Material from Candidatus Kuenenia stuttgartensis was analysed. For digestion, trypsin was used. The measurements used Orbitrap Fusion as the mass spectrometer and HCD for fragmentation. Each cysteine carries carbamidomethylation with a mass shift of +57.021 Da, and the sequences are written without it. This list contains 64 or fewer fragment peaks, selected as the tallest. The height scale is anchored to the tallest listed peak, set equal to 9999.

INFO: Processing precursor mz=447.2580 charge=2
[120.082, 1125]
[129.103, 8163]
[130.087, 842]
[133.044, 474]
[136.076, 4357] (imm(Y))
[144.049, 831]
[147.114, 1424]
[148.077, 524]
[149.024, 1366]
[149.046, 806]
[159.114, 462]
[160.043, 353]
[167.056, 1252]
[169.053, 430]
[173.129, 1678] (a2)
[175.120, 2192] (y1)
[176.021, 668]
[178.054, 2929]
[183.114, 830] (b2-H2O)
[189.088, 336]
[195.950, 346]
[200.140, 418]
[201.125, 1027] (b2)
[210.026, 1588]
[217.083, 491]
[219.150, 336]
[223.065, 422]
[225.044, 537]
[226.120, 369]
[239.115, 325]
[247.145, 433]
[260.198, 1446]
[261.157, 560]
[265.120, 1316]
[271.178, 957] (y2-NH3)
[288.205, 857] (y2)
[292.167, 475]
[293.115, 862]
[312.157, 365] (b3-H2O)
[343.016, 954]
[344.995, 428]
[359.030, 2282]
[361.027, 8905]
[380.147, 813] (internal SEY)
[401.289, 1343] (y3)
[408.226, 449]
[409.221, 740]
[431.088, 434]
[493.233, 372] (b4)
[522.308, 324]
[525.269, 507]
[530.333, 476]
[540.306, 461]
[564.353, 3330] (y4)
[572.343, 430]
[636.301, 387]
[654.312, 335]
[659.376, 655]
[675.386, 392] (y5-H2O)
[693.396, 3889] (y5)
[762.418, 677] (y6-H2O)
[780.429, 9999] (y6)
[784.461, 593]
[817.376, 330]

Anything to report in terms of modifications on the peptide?
Nope.

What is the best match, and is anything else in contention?
ISEYILR (99%)

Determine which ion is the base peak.
What appears at m/z 780.429 is y6, namely the last 6 residues (SEYILR), charge 1+.

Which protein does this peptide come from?
Strongly similar to proton-translocating NADH dehydrogenase I, 51 kDa subunit (NuoF) (nuoF_2, A0A2C9CDQ2, Kuenenia stuttgartiensis), residues 149 to 155 (other genes whose proteins hold it: 1).

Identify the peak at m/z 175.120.
The peak at m/z 175.120 is the ion y1, which here means the last residue (R), charge 1+.

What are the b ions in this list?
b2 and b4.